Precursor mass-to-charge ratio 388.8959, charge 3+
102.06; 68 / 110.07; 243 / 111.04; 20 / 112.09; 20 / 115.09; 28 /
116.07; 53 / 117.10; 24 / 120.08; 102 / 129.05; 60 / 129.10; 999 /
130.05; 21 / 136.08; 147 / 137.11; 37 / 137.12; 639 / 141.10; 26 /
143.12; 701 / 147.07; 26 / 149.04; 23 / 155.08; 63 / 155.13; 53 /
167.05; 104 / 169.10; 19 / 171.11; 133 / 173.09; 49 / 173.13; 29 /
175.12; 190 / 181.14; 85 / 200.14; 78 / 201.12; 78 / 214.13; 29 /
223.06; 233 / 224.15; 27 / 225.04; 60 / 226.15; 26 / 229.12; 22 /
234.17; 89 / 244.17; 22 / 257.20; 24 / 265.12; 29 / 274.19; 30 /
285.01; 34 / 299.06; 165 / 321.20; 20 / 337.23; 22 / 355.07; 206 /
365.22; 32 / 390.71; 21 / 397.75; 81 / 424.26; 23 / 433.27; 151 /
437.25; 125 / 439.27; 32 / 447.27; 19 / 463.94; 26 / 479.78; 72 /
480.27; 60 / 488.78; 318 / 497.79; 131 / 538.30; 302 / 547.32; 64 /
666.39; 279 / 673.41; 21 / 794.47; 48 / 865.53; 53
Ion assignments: 143.12 (a2), 488.78 (y8-H2O²⁺), 538.30 (y4), 666.39 (y5), 175.12 (y1), 433.27 (y7²⁺), 136.08 (imm. Y), 171.11 (b2), 497.79 (y8²⁺), 437.25 (y3), 397.75 (y6²⁺), 102.06 (imm. E), 547.32 (y9²⁺), 865.53 (y7), 365.22 (y9³⁺), 274.19 (y2), 424.26 (y7-H2O²⁺), 112.09 (imm. R-NH3)
Interpretation: AVEAKKTYVR (very strong, 99%)
Modified residues: none | Molecular formula: C52H89N15O15 | Mass error: -0.3 ppm | Bond coverage: 9 of 9 | Organism: Homo sapiens | Precursor neutral mass: 1163.666 Da | Residues whose order the peaks leave open: none

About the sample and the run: The sample derives from Homo sapiens. Experimental condition: strain: MCF-7; material: cell lysate; method: SILAC, Q Exactive; silac pair: MCF-7 vs MCF-7 control. Fragmentation type: HCD.